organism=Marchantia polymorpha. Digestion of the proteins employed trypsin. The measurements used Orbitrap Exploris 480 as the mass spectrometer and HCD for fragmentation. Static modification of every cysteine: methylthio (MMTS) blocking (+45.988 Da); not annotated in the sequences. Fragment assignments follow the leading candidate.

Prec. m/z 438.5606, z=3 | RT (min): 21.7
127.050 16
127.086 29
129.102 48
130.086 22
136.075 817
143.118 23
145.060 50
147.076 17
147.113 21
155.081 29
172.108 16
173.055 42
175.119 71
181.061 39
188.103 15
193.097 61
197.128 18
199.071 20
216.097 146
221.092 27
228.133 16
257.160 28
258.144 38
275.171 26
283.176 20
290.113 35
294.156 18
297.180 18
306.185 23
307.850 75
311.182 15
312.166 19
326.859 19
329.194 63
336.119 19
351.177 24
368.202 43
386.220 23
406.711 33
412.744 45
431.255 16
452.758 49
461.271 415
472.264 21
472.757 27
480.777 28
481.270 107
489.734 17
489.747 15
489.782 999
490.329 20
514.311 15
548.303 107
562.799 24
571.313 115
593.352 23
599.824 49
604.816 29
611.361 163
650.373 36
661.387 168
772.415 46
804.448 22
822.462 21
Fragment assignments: 175.119 -> y1; 329.194 -> y3; 514.311 -> y5; 611.361 -> y6; 306.185 -> y6++; 412.744 -> y8++; 461.271 -> y9++; 489.782 -> y10++; 326.859 -> y10+++; 571.313 -> y11++; 599.824 -> y12++; 173.055 -> b2; 336.119 -> b3; 311.182 -> y3-H2O; 312.166 -> y3-NH3; 452.758 -> y9-NH3++; 481.270 -> y10-NH3++; 562.799 -> y11-NH3++; 145.060 -> a2; 127.086 -> internal GP-CO; 155.081 -> internal GP; 193.097 -> internal GY-CO; 221.092 -> internal GY; 283.176 -> internal PGK; 368.202 -> internal GPGR; 593.352 -> internal PGRPGK; 136.075 -> immonium Y
Leading candidate: DGYGPGRPGKPGR (prob. 0.99)
Mods: none
Elemental formula: C56H88N20O17
Calculated monoisotopic mass: 1312.6636 Da
Error: -2.8 ppm
Matched intensity: 72%
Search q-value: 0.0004
Order not shown by the fragments: G6-R7, G9-K10, P11-G12